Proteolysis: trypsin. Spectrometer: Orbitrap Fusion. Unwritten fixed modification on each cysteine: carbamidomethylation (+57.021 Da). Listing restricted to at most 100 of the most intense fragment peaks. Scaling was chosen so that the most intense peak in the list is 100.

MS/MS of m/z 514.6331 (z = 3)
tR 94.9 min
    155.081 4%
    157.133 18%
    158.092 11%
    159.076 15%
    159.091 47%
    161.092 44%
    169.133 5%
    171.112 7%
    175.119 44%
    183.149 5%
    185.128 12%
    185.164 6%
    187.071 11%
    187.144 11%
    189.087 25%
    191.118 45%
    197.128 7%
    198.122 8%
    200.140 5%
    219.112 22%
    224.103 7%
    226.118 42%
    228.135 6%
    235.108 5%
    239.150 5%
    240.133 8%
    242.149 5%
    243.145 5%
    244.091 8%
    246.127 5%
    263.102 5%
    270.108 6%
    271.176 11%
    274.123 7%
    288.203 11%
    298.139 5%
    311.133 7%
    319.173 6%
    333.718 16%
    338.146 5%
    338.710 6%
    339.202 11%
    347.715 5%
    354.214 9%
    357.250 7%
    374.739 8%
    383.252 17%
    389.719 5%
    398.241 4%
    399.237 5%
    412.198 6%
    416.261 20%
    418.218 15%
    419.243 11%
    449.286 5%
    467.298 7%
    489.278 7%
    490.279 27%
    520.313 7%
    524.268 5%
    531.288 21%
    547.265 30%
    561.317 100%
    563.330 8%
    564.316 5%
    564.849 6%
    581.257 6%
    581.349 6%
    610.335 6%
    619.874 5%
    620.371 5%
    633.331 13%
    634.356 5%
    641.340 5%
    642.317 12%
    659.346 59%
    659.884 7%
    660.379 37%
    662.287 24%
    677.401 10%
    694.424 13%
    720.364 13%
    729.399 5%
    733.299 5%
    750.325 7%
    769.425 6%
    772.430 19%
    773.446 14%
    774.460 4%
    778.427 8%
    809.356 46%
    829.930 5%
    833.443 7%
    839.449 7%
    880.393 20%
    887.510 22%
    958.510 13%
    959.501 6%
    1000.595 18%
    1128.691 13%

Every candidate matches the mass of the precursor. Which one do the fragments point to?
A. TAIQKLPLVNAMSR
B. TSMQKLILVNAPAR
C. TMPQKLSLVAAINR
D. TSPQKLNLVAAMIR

D, TSPQKLNLVAAMIR.

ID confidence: confident, 99%
Ion assignments: 158.092 y1-NH3; 161.092 a2; 175.119 y1; 189.087 b2; 242.149 internal VAA; 271.176 y2-NH3; 274.123 internal AAM; 288.203 y2; 354.214 internal PQK; 398.241 internal NLVA; 419.243 y3; 467.298 internal PQKL; 490.279 y4; 561.317 y5; 564.849 y10^2; 620.371 y11-NH3^2; 660.379 y6; 677.401 y12^2; 694.424 internal PQKLNL; 769.425 b7; 887.510 y8; 1000.595 y9; 1128.691 y10
Further peaks fit a co-eluting peptide: FAFDEGWR (2+), giving 219.112 b2; 418.218 y3; 547.265 y4; 662.287 y5; 809.356 y6; 880.393 y7